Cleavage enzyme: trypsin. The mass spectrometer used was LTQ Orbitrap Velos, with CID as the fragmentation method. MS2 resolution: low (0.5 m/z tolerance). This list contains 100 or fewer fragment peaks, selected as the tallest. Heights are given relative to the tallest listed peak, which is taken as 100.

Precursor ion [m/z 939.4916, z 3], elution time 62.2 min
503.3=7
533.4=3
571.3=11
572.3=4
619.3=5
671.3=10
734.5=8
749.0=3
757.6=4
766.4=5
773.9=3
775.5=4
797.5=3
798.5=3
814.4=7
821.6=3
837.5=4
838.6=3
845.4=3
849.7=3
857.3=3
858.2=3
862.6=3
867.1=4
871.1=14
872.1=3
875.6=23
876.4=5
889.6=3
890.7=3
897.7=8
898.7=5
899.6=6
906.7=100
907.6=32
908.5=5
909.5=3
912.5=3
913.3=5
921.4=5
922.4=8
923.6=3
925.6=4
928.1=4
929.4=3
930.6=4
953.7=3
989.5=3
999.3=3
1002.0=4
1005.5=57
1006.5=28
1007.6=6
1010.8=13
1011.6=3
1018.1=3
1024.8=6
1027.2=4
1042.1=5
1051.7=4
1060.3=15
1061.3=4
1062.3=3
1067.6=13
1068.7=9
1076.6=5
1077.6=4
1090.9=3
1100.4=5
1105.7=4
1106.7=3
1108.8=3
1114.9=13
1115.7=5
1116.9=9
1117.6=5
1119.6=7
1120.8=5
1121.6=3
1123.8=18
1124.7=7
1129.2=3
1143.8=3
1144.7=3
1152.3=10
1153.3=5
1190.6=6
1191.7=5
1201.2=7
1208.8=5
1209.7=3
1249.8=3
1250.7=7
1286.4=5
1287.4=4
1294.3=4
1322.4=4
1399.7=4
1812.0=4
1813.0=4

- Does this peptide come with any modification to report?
  No reportable modification.

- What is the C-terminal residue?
  R, arginine.

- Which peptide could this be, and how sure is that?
  TGEILALVNRPAYDLNAPSSYPVEAR - 99%

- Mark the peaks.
  y5 at 571.3; y6 at 734.5; y9 at 1005.5; y10 at 1076.6; y11 at 1190.6; y16^2+ at 875.6; y17^2+ at 953.7; y18^2+ at 1010.8; y19^2+ at 1060.3; y20^2+ at 1116.9; y21^2+ at 1152.3; y22^2+ at 1208.8; b8 at 797.5; b10 at 1067.6; b16^2+ at 871.1; b17 at 1812.0; b17^2+ at 906.7; b20^2+ at 1042.1; b21^2+ at 1123.8; b21-H2O^2+ at 1114.9; y5 13C at 572.3; y9 13C at 1006.5; b10 13C at 1068.7; y10 13C at 1077.6; y11 13C at 1191.7; b17 13C at 1813.0

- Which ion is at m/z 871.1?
  Peak at m/z 871.1, assigned b16^2+: the first 16 residues (TGEILALVNRPAYDLN), charge 2+.

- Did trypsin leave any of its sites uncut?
  There are none.